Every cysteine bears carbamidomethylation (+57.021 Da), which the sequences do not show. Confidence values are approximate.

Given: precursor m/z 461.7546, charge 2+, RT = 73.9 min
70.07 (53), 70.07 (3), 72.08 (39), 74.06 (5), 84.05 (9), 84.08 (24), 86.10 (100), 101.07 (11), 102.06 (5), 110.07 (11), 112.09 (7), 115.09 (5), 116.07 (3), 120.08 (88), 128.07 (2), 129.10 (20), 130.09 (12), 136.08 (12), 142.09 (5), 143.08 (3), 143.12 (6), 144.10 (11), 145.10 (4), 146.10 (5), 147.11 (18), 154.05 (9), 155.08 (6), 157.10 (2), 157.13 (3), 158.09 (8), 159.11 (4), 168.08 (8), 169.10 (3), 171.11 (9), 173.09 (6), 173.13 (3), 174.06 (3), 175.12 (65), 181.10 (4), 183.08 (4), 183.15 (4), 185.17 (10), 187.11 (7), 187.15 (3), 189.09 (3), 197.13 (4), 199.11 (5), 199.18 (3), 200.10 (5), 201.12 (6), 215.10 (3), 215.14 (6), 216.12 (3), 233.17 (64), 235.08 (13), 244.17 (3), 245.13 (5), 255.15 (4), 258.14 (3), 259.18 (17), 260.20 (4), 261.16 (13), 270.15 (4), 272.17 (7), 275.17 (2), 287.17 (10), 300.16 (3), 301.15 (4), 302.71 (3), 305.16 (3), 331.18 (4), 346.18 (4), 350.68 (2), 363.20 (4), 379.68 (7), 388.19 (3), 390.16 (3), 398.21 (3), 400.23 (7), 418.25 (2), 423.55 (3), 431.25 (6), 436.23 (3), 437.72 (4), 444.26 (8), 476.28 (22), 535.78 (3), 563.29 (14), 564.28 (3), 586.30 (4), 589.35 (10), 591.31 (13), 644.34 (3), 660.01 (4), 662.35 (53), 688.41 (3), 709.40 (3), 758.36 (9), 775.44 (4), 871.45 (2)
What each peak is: y1 175.12, y3 363.20, y4 476.28, y5 591.31, y6 662.35, y7 775.44, b2 261.16, y1-NH3 158.09, y2-NH3 245.13, y3-NH3 346.18, y6-H2O 644.34, a2 233.17, int IT-CO 187.15, int TS 189.09, int IT-H2O 197.13, int IT 215.14, int IAD 300.16, immonium T 74.06, immonium L/I 86.10, immonium R-NH3 112.09, immonium F 120.08
Potential peptides:
* FIADITSR (secure, 99%)
Modified residues: none; Formula: C41H67N11O13; Mass error: +2.9 ppm; Source protein: Very long-chain fatty acid transport protein (acs-22, Q18916); Protein positions: 571-578; Protein's organism: Caenorhabditis elegans; Measured neutral mass: 921.495 Da; Stretches of unproven order: T6-S7

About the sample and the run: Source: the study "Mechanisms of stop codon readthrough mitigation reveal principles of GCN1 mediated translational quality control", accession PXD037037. Organisms in this study: Caenorhabditis elegans and Homo sapiens. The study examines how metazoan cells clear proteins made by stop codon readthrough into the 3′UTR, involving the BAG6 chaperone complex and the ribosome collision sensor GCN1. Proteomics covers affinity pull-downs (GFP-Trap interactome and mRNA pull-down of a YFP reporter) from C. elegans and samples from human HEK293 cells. Enzyme used for proteolysis: trypsin. MS instrument: Q Exactive HF | fragmentation: HCD.